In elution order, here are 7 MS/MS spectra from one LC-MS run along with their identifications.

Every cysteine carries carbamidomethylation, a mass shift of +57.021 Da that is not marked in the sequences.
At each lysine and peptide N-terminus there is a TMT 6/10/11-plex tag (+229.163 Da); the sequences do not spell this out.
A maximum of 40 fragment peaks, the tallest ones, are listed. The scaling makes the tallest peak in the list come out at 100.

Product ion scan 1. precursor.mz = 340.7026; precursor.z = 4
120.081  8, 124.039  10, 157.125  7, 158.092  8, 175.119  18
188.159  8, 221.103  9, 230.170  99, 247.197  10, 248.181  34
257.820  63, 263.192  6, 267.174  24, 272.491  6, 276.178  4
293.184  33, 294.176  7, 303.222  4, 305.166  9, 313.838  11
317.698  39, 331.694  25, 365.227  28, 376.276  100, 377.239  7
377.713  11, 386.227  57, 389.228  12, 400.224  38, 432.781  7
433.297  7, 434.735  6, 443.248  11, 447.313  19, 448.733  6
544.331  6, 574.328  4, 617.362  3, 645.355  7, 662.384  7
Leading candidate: FREHNAK, probability 0.99
Precursor error: -0.9 ppm; Share of listed intensity explained: 46%; Bond coverage: 6 of 6; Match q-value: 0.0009; Taxon: Homo sapiens; Order not shown by the fragments: none
Identified fragments: 376.276 -> y1+, 230.170 -> cleaved tag, 400.224 -> b4++, 331.694 -> b3++, 267.174 -> b2++, 447.313 -> y2+, 305.166 -> b5+++, 120.081 -> Imm-F, 377.239 -> b1+, 662.384 -> b3+, 645.355 -> b3-NH3+, 448.733 -> b5-NH3++, 544.331 -> y3-NH3+

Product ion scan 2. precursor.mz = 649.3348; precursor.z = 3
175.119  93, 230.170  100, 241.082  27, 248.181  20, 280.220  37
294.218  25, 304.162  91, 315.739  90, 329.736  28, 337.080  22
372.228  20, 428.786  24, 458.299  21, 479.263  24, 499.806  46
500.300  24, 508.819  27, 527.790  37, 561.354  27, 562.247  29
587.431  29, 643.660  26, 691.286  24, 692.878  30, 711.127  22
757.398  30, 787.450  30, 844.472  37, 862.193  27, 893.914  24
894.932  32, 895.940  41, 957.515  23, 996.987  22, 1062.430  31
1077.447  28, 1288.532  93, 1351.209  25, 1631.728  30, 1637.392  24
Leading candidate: KAPENQEEEEER, probability 0.99
Precursor error: +1.6 ppm; Share of listed intensity explained: 47%; Bond coverage: 9 of 11; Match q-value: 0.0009; Taxon: Homo sapiens; Order not shown by the fragments: P3-E4, Q6-E7
Identified fragments: 230.170 -> cleaved tag, 175.119 -> y1+, 1288.532 -> y10+, 304.162 -> y2+, 499.806 -> b5++, 1062.430 -> y8+, 692.878 -> b8++, 757.398 -> b9++, 587.431 -> b1+, 562.247 -> y4+, 329.736 -> b2++, 643.660 -> parent-NH3+++, 294.218 -> b1++, 691.286 -> y5+

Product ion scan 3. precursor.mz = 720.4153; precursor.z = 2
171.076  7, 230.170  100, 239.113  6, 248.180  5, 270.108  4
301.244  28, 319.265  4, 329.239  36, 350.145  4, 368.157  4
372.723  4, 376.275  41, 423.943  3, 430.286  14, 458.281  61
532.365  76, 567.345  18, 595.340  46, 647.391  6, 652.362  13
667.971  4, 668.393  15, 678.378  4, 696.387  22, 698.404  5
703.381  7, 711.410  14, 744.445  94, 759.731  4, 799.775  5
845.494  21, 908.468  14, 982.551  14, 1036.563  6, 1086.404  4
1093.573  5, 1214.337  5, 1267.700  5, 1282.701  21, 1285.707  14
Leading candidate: VEHTPDGVK, probability 0.99
Precursor error: -1.8 ppm; Share of listed intensity explained: 85%; Bond coverage: 7 of 8; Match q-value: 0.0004; Taxon: Homo sapiens; Order not shown by the fragments: G7-V8
Identified fragments: 230.170 -> cleaved tag, 744.445 -> y5+, 532.365 -> y3+, 458.281 -> b2+, 595.340 -> b3+, 376.275 -> y1+, 329.239 -> b1+, 301.244 -> a1+, 696.387 -> b4+, 845.494 -> y6+, 567.345 -> a3+, 668.393 -> a4+, 430.286 -> a2+, 711.410 -> parent-H2O++, 982.551 -> y7+, 908.468 -> b6+, 647.391 -> y4+, 239.113 -> int(HT), 1093.573 -> y8-H2O+, 368.157 -> int(EHT), 350.145 -> int(EHT-H2O), 678.378 -> b4-H2O+, 270.108 -> int(PDG), 372.723 -> y5++

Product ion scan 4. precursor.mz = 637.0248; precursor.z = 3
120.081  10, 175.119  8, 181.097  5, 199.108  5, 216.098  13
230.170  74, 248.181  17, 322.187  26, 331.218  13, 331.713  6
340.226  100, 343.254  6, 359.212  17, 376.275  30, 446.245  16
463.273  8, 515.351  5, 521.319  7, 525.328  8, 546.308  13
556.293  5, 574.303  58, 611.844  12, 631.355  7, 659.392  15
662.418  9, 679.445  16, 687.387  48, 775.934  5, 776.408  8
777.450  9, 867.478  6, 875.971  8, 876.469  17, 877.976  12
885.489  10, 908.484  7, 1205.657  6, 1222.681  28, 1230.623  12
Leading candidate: ESQLPTVMDFRK, probability 0.99
Precursor error: -1.0 ppm; Share of listed intensity explained: 82%; Bond coverage: 7 of 11; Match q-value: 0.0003; Taxon: Homo sapiens; Order not shown by the fragments: P5-T6, V7-D9, F10-R11
Identified fragments: 340.226 -> y3++, 230.170 -> cleaved tag, 574.303 -> b3+, 687.387 -> b4+, 376.275 -> y1+, 1222.681 -> y8+, 359.212 -> b1+, 679.445 -> y3+, 446.245 -> b2+, 659.392 -> a4+, 546.308 -> a3+, 331.218 -> a1+, 216.098 -> int(SQ), 1230.623 -> b9+, 611.844 -> y8++, 120.081 -> Imm-F, 885.489 -> b6+, 662.418 -> y3-NH3+, 777.450 -> y4-NH3+, 908.484 -> y5-NH3+, 631.355 -> parent-NH3+++, 867.478 -> b6-H2O+, 331.713 -> y3-NH3++, 1205.657 -> y8-NH3+, 515.351 -> y2-NH3+, 556.293 -> b3-H2O+, 199.108 -> int(PT), 775.934 -> y11++, 181.097 -> int(PT-H2O)

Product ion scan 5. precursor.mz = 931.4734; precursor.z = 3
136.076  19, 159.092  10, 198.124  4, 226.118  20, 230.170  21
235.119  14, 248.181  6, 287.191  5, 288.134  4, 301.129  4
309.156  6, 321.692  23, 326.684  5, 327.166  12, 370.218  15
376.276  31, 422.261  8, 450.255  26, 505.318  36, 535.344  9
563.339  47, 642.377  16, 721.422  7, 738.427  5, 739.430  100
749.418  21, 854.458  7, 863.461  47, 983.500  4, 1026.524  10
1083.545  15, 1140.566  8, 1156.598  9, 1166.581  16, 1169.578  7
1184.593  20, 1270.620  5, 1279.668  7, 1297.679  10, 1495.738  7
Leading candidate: GYIWNYGTLPQTWEDPHEK, probability 0.99
Precursor error: -1.0 ppm; Share of listed intensity explained: 96%; Bond coverage: 17 of 18; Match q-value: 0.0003; Taxon: Homo sapiens; Order not shown by the fragments: P10-Q11
Identified fragments: 739.430 -> y4+, 863.461 -> b5+, 563.339 -> b3+, 505.318 -> y2+, 376.276 -> y1+, 450.255 -> b2+, 321.692 -> y3++, 749.418 -> b4+, 230.170 -> cleaved tag, 1184.593 -> b8+, 226.118 -> int(PQ), 136.076 -> Imm-Y, 642.377 -> y3+, 1166.581 -> b8-H2O+, 370.218 -> y4++, 1083.545 -> b7+, 235.119 -> int(PH), 327.166 -> int(PQT), 1026.524 -> b6+, 1297.679 -> b9+, 159.092 -> Imm-W, 535.344 -> a3+, 1156.598 -> a8+, 422.261 -> a2+, 721.422 -> y4-H2O+, 1279.668 -> b9-H2O+, 854.458 -> y5+, 1495.738 -> y10+, 1169.578 -> y7+, 309.156 -> int(PQT-H2O), 287.191 -> b1+, 1270.620 -> y8+, 198.124 -> int(PQ-CO), 288.134 -> int(TW), 983.500 -> y6+, 301.129 -> int(WN)

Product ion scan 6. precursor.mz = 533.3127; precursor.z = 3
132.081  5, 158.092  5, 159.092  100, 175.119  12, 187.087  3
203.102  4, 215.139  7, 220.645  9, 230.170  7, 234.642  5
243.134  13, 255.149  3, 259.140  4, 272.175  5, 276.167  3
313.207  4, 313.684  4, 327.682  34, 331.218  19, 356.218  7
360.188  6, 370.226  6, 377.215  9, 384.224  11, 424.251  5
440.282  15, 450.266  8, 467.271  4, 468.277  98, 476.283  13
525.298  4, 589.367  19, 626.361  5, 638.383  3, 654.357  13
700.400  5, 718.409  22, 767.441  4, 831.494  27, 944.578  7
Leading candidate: THWLLELVTTR, probability 0.99
Precursor error: -1.7 ppm; Share of listed intensity explained: 90%; Bond coverage: 10 of 10; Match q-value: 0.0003; Taxon: Homo sapiens; Order not shown by the fragments: none
Identified fragments: 159.092 -> Imm-W, 468.277 -> b2+, 327.682 -> b3++, 831.494 -> y7+, 718.409 -> y6+, 589.367 -> y5+, 331.218 -> b1+, 440.282 -> a2+, 243.134 -> int(LE), 476.283 -> y4+, 654.357 -> b3+, 175.119 -> y1+, 384.224 -> b4++, 377.215 -> y3+, 450.266 -> b2-H2O+, 944.578 -> y8+, 356.218 -> int(LLE), 230.170 -> cleaved tag, 215.139 -> int(LE-CO), 360.188 -> y3-NH3+, 626.361 -> a3+, 234.642 -> b2++, 700.400 -> y6-H2O+, 158.092 -> y1-NH3+, 259.140 -> y2-NH3+, 767.441 -> b4+, 203.102 -> int(TT), 276.167 -> y2+

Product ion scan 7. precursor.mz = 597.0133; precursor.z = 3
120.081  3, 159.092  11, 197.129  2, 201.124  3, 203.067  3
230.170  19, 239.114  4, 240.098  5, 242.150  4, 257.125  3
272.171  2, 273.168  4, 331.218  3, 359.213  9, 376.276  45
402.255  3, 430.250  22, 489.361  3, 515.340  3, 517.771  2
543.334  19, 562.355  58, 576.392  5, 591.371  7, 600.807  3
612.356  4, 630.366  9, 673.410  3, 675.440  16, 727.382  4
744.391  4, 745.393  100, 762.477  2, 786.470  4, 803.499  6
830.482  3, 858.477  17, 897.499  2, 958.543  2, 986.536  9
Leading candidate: EAISDLQQLWK, probability 0.99
Precursor error: -0.4 ppm; Share of listed intensity explained: 89%; Bond coverage: 10 of 10; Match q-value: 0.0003; Taxon: Homo sapiens; Order not shown by the fragments: none
Identified fragments: 745.393 -> b5+, 562.355 -> y2+, 376.276 -> y1+, 430.250 -> b2+, 230.170 -> cleaved tag, 543.334 -> b3+, 858.477 -> b6+, 675.440 -> y3+, 159.092 -> Imm-W, 986.536 -> b7+, 359.213 -> b1+, 630.366 -> b4+, 803.499 -> y4+, 786.470 -> y4-NH3+, 727.382 -> b5-H2O+, 612.356 -> b4-H2O+, 242.150 -> int(LQ), 273.168 -> y2-NH3++, 201.124 -> int(IS), 515.340 -> a3+, 830.482 -> a6+, 402.255 -> y4++, 203.067 -> int(SD), 331.218 -> a1+, 257.125 -> int(QQ), 958.543 -> a7+

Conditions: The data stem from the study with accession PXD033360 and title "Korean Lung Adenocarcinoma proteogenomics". The analysed material came from Homo sapiens. The digesting enzyme was trypsin. MS instrument: Q Exactive | fragmentation: HCD.